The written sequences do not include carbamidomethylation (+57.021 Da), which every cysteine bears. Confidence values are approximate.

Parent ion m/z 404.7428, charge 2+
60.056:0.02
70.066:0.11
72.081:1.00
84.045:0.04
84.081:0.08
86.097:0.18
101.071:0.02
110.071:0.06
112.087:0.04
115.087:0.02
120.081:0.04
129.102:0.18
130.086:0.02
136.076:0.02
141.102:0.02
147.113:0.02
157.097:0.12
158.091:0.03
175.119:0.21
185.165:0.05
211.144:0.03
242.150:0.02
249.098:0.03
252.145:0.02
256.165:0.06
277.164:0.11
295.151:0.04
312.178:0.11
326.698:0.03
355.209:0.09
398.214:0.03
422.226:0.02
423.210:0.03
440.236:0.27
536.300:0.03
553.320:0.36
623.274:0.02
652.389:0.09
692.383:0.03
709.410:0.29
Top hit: VGVIQHR
P(correct): 0.99
Next best: nothing close
Mods: none
Monoisotopic mass: 807.4715 Da
Precursor mass error: -0.6 ppm
Matched intensity: 86%
Bond coverage: 6 of 6
Measured neutral mass: 807.471 Da
Order not shown by the fragments: none
Ions assigned: 72.081 -> imm(V); 553.320 -> y4; 709.410 -> y6; 440.236 -> y3; 175.119 -> y1; 129.102 -> a2; 86.097 -> imm(L/I); 157.097 -> b2; 312.178 -> y2; 277.164 -> y4++; 652.389 -> y5; 355.209 -> y6++; 110.071 -> imm(H); 256.165 -> b3; 295.151 -> y2-NH3; 84.045 -> imm(Q-NH3); 112.087 -> imm(R-NH3); 326.698 -> y5++; 423.210 -> y3-NH3; 692.383 -> y6-NH3; 158.091 -> y1-NH3; 422.226 -> y3-H2O; 242.150 -> internal IQ; 101.071 -> imm(Q)

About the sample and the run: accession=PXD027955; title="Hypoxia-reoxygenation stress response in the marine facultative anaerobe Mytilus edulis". Species: Mytilus edulis. The sample: material: digestive gland mitochondria; extract: phosphoprotein enrichment; treatment: hypoxia-reoxygenation (10 min anoxia, 15 min reoxygenation). Proteolysis was carried out with trypsin. Spectrometer: Q Exactive.